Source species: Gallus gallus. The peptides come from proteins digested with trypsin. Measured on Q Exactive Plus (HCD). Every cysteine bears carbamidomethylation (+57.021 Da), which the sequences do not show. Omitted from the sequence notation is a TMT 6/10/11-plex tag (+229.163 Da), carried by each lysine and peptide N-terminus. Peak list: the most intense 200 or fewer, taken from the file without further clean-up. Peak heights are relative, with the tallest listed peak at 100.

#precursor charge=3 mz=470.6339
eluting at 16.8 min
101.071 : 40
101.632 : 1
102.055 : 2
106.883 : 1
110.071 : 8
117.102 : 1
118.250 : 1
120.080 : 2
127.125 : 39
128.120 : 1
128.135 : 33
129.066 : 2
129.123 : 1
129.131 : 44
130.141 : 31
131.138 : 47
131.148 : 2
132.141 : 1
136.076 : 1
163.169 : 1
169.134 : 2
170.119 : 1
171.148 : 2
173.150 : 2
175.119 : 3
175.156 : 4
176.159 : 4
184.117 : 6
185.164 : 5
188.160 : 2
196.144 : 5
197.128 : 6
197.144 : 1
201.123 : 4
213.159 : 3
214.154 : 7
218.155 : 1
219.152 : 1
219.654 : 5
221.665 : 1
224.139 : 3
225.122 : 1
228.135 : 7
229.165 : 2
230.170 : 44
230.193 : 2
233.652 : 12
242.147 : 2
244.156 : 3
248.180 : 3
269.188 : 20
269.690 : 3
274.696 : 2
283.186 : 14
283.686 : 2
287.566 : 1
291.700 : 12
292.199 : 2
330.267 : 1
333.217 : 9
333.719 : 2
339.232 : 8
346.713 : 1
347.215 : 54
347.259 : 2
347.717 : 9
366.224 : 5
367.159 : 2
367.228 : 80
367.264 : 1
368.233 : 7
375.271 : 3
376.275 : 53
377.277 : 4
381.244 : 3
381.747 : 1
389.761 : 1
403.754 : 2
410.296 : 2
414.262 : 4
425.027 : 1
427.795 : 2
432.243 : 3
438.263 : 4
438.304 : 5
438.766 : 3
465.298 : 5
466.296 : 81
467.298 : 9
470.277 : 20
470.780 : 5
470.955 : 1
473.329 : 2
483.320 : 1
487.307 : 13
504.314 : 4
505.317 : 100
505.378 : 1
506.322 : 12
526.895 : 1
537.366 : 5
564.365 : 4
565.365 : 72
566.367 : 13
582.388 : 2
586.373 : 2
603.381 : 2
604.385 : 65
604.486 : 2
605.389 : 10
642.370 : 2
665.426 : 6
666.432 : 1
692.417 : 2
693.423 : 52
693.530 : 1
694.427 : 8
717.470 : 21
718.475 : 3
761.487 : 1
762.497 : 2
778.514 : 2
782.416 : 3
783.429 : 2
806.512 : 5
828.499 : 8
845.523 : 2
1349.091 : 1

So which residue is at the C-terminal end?
K, lysine.

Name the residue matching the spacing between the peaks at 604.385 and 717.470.
The spacing comes out at 113.085. That corresponds to leucine or isoleucine (L/I), residue mass 113.084.

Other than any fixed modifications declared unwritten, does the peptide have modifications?
None.

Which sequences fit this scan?
HVVQIVEK
Confidence: confident
Lower-ranked matches: none found

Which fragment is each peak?
y1 376.275
y2 505.317
y3 604.385
y4 717.470
y5 845.523
b1 367.228
b1^2 184.117
b2 466.296
b2^2 233.652
b3 565.365
b3^2 283.186
b4 693.423
b4^2 347.215
b5 806.512
b5^2 403.754
y2-H2O 487.307
y2-H2O^2 244.156
y3-H2O 586.373
y5-NH3 828.499
y5-H2O^2 414.262
a1 339.232
a2 438.304
a3 537.366
a4 665.426
a5 778.514
internal-IV-CO 185.164
internal-IV 213.159
internal-QI-CO 214.154
internal-VQ 228.135
internal-QI 242.147
Imm-Q 101.071
Imm-E 102.055
Imm-H 110.071
tag ion 230.170
tag reporter 127.125
tag reporter 128.135
tag reporter 129.131
tag reporter 130.141
tag reporter 131.138
tag reporter 131.148
tag reporter iso1 132.141
b3^2 iso1 283.686
b4^2 iso1 347.717
b1 iso1 368.233
y1 iso1 377.277
b2 iso1 467.298
y2 iso1 506.322
b3 iso1 566.367
y3 iso1 605.389
a4 iso1 666.432
b4 iso1 694.427
y4 iso1 718.475

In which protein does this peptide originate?
SR-related CTD associated factor 4 (SCAF4, A0A8V0YB20), residues 49 to 56.

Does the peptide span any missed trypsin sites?
No missed sites.

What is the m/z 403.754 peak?
The peak at m/z 403.754 is b5^2: the first 5 residues (HVVQI), charge 2+.